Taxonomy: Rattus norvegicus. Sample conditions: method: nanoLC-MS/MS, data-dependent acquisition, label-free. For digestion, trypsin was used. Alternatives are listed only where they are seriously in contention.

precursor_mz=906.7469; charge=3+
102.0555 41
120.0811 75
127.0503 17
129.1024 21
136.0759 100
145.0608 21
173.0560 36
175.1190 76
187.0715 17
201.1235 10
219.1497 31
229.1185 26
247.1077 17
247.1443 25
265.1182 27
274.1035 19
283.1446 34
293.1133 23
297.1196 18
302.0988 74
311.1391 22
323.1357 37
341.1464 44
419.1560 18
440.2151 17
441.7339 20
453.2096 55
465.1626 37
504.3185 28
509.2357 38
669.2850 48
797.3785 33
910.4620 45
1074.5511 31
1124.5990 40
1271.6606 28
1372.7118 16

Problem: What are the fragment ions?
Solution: 175.1190: y1 | 453.2096: y3 | 669.2850: y5 | 797.3785: y6 | 910.4620: y7 | 1124.5990: y9 | 1271.6606: y10 | 1372.7118: y11 | 173.0560: b2 | 302.0988: b3 | 465.1626: b4 | 145.0608: a2 | 274.1035: a3 | 187.0715: int. GE | 201.1235: int. VE-CO | 219.1497: int. FV-CO | 229.1185: int. VE | 247.1443: int. FV | 265.1182: int. EY-CO | 283.1446: int. YF-CO | 293.1133: int. EY | 311.1391: int. YF | 102.0555: E immonium | 120.0811: F immonium | 136.0759: Y immonium

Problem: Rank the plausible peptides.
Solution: DGEYFVEYDGGNTFTILKTDYDR, very high